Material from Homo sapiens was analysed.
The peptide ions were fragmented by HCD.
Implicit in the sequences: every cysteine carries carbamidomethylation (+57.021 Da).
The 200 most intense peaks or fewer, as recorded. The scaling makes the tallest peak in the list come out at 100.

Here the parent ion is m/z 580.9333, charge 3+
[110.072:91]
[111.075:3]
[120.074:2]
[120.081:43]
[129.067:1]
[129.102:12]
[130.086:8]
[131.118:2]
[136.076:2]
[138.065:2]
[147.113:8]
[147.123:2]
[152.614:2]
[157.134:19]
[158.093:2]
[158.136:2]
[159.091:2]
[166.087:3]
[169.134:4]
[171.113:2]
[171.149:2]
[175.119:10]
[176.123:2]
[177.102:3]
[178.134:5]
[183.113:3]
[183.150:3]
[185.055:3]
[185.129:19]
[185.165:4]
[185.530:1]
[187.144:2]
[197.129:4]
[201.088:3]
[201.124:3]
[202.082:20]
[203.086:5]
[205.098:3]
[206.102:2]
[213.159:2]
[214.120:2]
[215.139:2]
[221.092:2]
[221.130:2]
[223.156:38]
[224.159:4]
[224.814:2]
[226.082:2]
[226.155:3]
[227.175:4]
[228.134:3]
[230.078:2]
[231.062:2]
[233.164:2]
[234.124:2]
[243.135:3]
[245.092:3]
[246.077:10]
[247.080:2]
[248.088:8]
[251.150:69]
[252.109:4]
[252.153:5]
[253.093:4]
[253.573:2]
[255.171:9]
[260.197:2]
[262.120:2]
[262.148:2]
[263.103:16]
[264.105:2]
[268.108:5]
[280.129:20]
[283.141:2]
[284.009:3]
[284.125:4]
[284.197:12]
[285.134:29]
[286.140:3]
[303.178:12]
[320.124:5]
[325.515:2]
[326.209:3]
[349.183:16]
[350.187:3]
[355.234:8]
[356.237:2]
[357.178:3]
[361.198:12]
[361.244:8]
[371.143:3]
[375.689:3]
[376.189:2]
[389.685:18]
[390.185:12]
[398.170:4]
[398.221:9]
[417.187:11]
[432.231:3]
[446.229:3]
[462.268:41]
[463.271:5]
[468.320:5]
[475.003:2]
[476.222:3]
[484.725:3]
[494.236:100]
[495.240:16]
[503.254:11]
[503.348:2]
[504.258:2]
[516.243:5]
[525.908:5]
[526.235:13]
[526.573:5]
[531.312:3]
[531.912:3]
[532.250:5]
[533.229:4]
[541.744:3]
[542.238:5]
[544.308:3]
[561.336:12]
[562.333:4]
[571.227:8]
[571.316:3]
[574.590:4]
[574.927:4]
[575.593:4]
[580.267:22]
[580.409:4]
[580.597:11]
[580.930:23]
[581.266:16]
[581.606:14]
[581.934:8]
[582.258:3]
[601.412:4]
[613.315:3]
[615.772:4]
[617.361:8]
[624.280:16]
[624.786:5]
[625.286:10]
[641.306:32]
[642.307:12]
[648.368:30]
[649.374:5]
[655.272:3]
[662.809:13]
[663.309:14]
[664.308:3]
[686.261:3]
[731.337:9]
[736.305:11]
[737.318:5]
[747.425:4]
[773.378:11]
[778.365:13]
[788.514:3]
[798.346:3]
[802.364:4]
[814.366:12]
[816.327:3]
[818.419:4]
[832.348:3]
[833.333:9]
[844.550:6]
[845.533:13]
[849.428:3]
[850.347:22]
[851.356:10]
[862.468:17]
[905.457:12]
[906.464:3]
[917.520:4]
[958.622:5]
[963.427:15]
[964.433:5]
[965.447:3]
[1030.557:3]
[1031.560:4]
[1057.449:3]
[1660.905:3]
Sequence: HLQDFHLNGFDHNF
Match confidence: very high
Mods: none | Formula: C80H105N23O22 | Calculated monoisotopic mass: 1739.7805 Da | Mass error: -1.4 ppm | Bond coverage: 10 of 13 | From protein: Galactose mutarotase (GALM, Q96C23) | Position in protein: 233-246 | Residues whose order the peaks leave open: Q3-D4, G9-D11
Assigned peaks: immonium H 110.07 | immonium H isotope 111.08 | immonium F 120.08 | y1 166.09 | internal-GF-28 177.10 | internal-GF 205.10 | a2 223.16 | a2 isotope 224.16 | internal-LN 228.13 | b2 251.15 | internal-HN 252.11 | b2 isotope 252.15 | internal-DH 253.09 | y2-18 262.12 | y2-17 263.10 | y2-17 isotope 264.11 | y2 280.13 | internal-FH 285.13 | internal-FH isotope 286.14 | internal-GFD 320.12 | internal-LQD 357.18 | b3-18 361.20 | b6^2+ 389.69 | b6^2+ isotope 390.19 | internal-FHL 398.22 | y3 417.19 | b7^2+ 446.23 | b4-18 476.22 | b4 494.24 | b4 isotope 495.24 | b8^2+ 503.25 | y9-18^2+ 541.74 | y9-17^2+ 542.24 | p^3+ 580.93 | p^3+ isotope 581.27 | y10-17^2+ 615.77 | y10^2+ 624.28 | y10^2+ isotope 624.79 | b5 641.31 | b5 isotope 642.31 | b11^2+ 662.81 | b11^2+ isotope 663.31 | b12^2+ 731.34 | y6 736.31 | y12-17^2+ 737.32 | b6 778.37 | y13^2+ 802.36 | y7-18 832.35 | y7-17 833.33 | y7 850.35 | y7 isotope 851.36 | y8 963.43 | y8 isotope 964.43